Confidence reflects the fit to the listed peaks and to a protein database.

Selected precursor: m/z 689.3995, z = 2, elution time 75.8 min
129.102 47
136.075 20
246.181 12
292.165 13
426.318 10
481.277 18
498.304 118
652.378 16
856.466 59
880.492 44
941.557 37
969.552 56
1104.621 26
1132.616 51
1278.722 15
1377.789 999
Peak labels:
* 246.181 = y2
* 880.492 = y8
* 498.304 = b4
* 652.378 = b6
* 856.466 = b8
* 969.552 = b9
* 1132.616 = b10
* 481.277 = b4-NH3
* 941.557 = a9
* 1104.621 = a10
* 1377.789 = precursor
* 136.075 = immonium Y
Candidate sequences:
#1 RLIDPGFGIYKV: fairly high, 90%
Theoretical neutral mass: 1376.7816 Da | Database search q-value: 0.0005 | Protein match: E3 ubiquitin-protein ligase UHRF2 (UHRF2, Q96PU4) | Stretches of unproven order: R1-D4, P5-G6, F7-G8, K11-V12

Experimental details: The sample was sourced from Homo sapiens. Sample conditions: run type: fraction series; strain: SK-N-MC expressing HLA-A*02:01; material: cells; health: Ewing sarcoma; treatment: untreated; extract: HLA class I peptides (bb7.2 immunoprecipitation); fraction: 9. Enzyme: none (no digestion step). Instrument of acquisition: Orbitrap Fusion.